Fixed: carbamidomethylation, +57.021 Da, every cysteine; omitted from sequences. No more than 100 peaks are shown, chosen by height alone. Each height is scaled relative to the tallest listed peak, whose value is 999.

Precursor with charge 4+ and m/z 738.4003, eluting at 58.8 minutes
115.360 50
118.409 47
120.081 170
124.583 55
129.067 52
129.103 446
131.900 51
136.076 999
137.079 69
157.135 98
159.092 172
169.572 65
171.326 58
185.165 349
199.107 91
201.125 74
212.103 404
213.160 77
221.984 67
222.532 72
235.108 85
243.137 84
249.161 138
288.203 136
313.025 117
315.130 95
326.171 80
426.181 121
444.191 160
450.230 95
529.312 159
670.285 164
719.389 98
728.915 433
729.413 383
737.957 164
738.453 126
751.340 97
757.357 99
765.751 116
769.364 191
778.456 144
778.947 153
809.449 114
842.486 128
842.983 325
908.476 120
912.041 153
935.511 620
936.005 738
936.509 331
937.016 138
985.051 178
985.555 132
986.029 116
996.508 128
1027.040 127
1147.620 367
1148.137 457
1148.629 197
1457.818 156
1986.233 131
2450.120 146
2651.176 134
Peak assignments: 120.081 imm. F, 136.076 imm. Y, 137.079 imm. Y+i, 185.165 a2, 213.160 b2, 288.203 y2, 315.130 internal-GEQ, 326.171 internal-PEV, 444.191 internal-PNMT, 670.285 internal-PNMTPE, 728.915 y12²⁺, 729.413 y12²⁺+i, 778.456 y13²⁺, 842.486 y14²⁺, 842.983 y14²⁺+i, 935.511 y16²⁺, 936.005 y16²⁺+i, 936.509 y16²⁺+2i, 937.016 y16²⁺+3i, 985.051 y17²⁺, 985.555 y17²⁺+i, 1147.620 y20²⁺
Proposed sequence: LVPNMTPEVVGEQVTSYLTKKFAELR via the M+1 peak [highly likely]
PTMs: none; Elemental formula: C133H217N33O40S; Calculated monoisotopic mass: 2948.5681 Da; Intensity explained: 53%; Bond coverage: 8 of 25; Protein match: Cytosolic non-specific dipeptidase (CNDP2, Q96KP4); Residues: 344-369; Precursor neutral mass: 2949.572 Da (M+1 peak)

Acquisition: The sample was sourced from Homo sapiens. Peptides were generated by digestion with trypsin. Fragmentation used: HCD.